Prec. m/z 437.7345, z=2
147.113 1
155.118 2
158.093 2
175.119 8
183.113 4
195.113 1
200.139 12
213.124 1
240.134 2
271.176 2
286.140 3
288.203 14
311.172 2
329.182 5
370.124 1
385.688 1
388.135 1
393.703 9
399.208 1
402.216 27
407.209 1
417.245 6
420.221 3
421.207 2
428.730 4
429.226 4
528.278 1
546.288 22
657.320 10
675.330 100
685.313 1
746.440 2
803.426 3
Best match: AKEEELR
Estimated probability: 99%
Alternatives: n/a
Modified residues: none; Theoretical neutral mass: 873.4556 Da; Intensity explained: 92%; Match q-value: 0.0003; Order taken from the database: none
Assigned peaks: y1 at 175.119 | y2 at 288.203 | y3 at 417.245 | y4 at 546.288 | y5 at 675.330 | y6 at 803.426 | y6^2 at 402.216 | b2 at 200.139 | b3 at 329.182 | y1-17 at 158.093 | y2-17 at 271.176 | y4-18 at 528.278 | y5-18 at 657.320 | y6-17^2 at 393.703 | b2-17 at 183.113 | b3-18 at 311.172 | precursor-18^2 at 428.730 | precursor-17^2 at 429.226 | EEE-18 internal at 370.124 | EEE internal at 388.135

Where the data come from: The biological material was derived from Mus musculus. Conditions of this sample: strain: TSGFP trophoblast stem cell line; material: trophoblast stem cells; genotype: Tbl1x-3xFlag overexpression; treatment: PD0325901; dose: 3 µM; extract: anti-FLAG co-immunoprecipitation of nuclear extract, on-bead digest; method: Orbitrap Fusion Lumos. Protease: trypsin. Fragmentation was carried out by HCD.